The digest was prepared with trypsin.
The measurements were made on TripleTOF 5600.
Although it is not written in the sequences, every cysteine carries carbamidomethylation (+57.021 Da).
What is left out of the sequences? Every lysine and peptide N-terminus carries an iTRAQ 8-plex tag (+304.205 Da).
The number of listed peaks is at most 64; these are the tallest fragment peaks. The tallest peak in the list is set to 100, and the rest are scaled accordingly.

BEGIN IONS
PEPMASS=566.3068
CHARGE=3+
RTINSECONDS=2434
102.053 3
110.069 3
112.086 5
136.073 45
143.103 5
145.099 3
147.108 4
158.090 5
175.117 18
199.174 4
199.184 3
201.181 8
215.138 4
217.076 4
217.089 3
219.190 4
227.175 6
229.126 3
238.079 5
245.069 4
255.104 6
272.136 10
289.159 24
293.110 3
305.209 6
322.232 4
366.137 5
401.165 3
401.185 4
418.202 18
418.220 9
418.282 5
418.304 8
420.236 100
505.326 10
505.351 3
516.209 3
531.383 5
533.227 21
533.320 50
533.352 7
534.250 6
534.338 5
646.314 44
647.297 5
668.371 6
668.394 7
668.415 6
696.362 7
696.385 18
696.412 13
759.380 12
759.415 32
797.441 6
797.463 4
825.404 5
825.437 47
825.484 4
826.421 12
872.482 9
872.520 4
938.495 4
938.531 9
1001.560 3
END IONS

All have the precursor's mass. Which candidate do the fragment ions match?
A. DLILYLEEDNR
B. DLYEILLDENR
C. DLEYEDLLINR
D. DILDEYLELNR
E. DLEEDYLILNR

The peptide is DLYEILLDENR (B).

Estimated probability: 0.99
Assignments: b1 (420.236), b2 (533.320), b4 (825.437), imm. Y (136.073), y5 (646.314), y2 (289.159), y4 (533.227), y1 (175.117), y3 (418.202), b3 (696.385), y6 (759.380), y2-NH3 (272.136), a2 (505.326), y7 (872.482), a3 (668.394), whole tag (305.209), int. IL (227.175), y1-NH3 (158.090), imm. R-NH3 (112.086), y3-NH3 (401.185), b5 (938.495), imm. E (102.053), y4-NH3 (516.209), int. YE (293.110)